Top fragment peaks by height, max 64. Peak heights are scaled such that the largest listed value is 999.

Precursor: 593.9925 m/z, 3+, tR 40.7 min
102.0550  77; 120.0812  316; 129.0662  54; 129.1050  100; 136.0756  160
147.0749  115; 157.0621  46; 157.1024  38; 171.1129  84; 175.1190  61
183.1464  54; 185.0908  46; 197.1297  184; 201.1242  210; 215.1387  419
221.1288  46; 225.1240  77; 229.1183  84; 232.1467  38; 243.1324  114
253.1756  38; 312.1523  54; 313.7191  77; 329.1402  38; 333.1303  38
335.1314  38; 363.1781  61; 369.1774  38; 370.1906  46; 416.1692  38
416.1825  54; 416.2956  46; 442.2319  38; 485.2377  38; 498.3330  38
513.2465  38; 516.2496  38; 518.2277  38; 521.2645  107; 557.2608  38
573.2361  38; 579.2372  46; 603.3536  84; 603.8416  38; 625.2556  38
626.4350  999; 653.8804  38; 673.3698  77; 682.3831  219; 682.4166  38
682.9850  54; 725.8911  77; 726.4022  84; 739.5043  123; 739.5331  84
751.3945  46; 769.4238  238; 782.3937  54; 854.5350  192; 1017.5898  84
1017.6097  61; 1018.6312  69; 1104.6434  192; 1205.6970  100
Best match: ELSSGTTSYDIPLLRK - 99%
PTMs: none; Calculated monoisotopic mass: 1778.9414 Da; Explained intensity: 59%; Residues whose order the peaks leave open: E1-L2, P12-L13, L14-K16
Peak assignments: 416.2956 [y3], 626.4350 [y5], 313.7191 [y5++], 739.5331 [y6], 854.5350 [y7], 1017.6097 [y8], 1104.6434 [y9], 1205.6970 [y10], 603.3536 [y10++], 653.8804 [y11++], 682.3831 [y12++], 725.8911 [y13++], 769.4238 [y14++], 243.1324 [b2], 673.3698 [y12-H2O++], 225.1240 [b2-H2O], 312.1523 [b3-H2O], 557.2608 [b6-H2O], 102.0550 [a1], 215.1387 [a2], 201.1242 [int. LS], 229.1183 [int. DI], 136.0756 [immonium Y]

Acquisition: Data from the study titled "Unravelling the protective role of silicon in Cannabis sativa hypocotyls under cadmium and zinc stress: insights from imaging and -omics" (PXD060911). Sample organism: Cannabis sativa. Conditions of this sample: material: hypocotyl; treatment: cadmium + silicon. enzyme=trypsin. Mass spectrometer TripleTOF 6600, fragmentation CID.